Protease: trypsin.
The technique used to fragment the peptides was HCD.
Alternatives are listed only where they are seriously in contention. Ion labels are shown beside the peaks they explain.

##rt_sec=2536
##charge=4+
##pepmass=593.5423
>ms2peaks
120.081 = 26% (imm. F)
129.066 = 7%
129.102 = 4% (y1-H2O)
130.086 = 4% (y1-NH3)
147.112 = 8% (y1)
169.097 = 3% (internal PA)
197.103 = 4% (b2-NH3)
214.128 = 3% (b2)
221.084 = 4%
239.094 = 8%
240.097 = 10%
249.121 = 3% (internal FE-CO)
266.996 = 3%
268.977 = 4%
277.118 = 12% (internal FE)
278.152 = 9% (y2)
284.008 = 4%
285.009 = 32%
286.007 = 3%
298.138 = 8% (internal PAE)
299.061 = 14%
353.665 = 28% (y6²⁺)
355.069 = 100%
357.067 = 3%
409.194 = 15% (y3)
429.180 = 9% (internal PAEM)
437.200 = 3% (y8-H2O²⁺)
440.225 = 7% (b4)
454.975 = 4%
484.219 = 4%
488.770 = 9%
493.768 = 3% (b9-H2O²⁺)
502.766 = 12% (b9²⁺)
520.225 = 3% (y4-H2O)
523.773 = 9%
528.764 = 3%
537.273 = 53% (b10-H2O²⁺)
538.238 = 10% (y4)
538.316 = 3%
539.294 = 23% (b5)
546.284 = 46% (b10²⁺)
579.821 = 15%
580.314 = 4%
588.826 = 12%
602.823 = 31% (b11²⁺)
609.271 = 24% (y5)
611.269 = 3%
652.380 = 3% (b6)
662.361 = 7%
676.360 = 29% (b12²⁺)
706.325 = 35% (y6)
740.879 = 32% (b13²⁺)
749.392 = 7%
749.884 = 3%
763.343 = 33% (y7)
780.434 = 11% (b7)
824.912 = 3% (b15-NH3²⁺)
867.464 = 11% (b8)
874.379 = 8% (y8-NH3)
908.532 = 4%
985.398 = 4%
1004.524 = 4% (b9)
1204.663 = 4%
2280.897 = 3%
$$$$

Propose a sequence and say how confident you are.
GRPEVIQSHSIFEQGPAEMMK
Certainty: 0.99
Competing matches: -